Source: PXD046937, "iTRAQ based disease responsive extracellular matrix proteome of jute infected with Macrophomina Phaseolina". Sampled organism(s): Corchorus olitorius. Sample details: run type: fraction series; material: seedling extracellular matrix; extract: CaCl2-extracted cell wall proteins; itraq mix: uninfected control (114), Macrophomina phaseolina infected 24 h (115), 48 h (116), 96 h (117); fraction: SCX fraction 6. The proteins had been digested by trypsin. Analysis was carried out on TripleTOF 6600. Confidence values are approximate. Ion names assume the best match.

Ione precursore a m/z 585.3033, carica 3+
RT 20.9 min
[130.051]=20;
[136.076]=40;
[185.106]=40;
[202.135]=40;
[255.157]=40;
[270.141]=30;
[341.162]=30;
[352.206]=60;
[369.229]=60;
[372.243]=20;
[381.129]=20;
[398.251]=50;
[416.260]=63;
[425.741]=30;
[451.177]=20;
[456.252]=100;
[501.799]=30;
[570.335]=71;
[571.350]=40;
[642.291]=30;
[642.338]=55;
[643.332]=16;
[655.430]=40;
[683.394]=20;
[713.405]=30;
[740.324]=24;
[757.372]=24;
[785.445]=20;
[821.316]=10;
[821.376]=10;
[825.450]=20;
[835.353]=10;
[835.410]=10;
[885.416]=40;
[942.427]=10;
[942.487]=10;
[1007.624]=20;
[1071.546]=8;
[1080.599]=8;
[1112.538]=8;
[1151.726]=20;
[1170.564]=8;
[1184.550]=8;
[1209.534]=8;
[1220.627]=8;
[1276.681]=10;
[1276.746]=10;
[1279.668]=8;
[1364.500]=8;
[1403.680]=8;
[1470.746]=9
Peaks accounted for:
mz,ion
202.135,b1
352.206,y3-NH3
369.229,y3
398.251,b3-H2O
416.260,b3
456.252,y4
570.335,b5
642.338,y5
643.332,y5+i
655.430,a6
683.394,b6
740.324,y6-NH3
757.372,y6
885.416,y7
942.427,y8
1112.538,b10
1184.550,y10
Sequences that fit:
1. (+144.10)-GLTPGLEGQDWSPPR (prob. 0.99)
Elemental formula: C75[13C]3H120N21[15N]O24 | Calculated monoisotopic mass: 1752.8917 Da | Error: -2.1 ppm | Backbone bonds with an ion: 10 of 14 | Species: Corchorus olitorius | Order not shown by the fragments: L2-T3, P4-G5, P13-R15